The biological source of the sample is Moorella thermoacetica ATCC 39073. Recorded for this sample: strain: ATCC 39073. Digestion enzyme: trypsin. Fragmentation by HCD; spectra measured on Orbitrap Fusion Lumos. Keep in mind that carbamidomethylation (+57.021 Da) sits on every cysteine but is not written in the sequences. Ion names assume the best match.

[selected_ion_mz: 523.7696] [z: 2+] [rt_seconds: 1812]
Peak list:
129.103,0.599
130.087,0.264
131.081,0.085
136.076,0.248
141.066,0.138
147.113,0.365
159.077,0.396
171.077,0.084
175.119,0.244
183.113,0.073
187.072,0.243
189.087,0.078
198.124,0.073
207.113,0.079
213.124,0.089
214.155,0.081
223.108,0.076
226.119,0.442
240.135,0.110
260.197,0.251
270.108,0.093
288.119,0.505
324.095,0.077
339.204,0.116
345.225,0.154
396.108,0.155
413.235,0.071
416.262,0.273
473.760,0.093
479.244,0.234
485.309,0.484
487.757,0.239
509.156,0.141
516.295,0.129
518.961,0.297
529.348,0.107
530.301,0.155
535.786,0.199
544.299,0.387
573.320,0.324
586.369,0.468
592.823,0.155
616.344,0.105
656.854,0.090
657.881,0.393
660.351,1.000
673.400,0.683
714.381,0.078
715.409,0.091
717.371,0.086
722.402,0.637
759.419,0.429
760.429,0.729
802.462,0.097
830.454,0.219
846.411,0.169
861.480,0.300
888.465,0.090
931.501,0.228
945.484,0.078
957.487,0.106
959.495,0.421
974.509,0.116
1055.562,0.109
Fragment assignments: {"175.119": "y(1) +R", "516.295": "y(4) +PML", "573.320": "y(5) +G", "660.351": "y(6) +S", "759.419": "y(7) +V", "888.465": "y(8) +E", "945.484": "y(9) +G", "159.077": "b(2) +TG", "288.119": "b(3) +E", "141.066": "b(2)-H2O", "270.108": "b(3)-H2O", "131.081": "a(2)"}
Best match: TGEVSGPMLR
Assignment confidence: 0.99
Modified residues: none
Monoisotopic mass: 1045.5226 Da
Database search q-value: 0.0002
Precursor neutral mass: 1045.525 Da
Termini: one end was not made by the enzyme